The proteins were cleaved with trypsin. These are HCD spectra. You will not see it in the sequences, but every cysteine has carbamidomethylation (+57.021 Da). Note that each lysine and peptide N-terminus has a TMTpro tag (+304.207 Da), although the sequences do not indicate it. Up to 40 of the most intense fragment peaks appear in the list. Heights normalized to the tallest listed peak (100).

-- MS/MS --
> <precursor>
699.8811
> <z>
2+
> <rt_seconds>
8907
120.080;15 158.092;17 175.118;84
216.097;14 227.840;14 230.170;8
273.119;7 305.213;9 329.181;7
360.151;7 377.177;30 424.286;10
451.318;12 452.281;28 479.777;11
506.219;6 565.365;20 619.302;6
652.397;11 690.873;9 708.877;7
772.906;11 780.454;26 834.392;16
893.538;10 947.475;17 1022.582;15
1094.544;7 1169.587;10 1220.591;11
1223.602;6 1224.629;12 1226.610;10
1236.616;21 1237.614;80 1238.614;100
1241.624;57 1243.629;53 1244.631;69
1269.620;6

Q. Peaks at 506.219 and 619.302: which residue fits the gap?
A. Observed difference: 113.083. Matching residue: leucine or isoleucine (L/I). Residue mass: 113.084.

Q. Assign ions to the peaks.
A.
| m/z | ion |
|---|---|
| 175.118 | y1 +R |
| 377.177 | y3 +SD |
| 506.219 | y4 +E |
| 619.302 | y5 +I |
| 834.392 | y7 +SQ |
| 947.475 | y8 +L |
| 452.281 | b1 +F |
| 565.365 | b2 +L |
| 652.397 | b3 +S |
| 780.454 | b4 +Q |
| 893.538 | b5 +I |
| 1022.582 | b6 +E |
| 1224.629 | b8 +SD |
| 158.092 | y1-NH3 |
| 273.119 | y2-NH3 |
| 360.151 | y3-NH3 |
| 424.286 | a1 |
| 690.873 | parent-H2O++ |
| 329.181 | int LSQ |
| 120.080 | F immonium |
| 305.213 | whole tag |

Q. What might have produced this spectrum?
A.
* FLSQIESDR	secure

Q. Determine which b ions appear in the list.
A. b1, b2, b3, b4, b5, b6 and b8.

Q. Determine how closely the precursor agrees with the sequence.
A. +0.1 ppm, based on a calculated m/z of 699.8810.

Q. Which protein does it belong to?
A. Hexokinase HKDC1 (HKDC1, Q2TB90), residues 785 to 793 (shared; other genes: 1).

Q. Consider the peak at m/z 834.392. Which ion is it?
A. m/z 834.392 = y7; the last 7 residues (SQIESDR), charge 1+.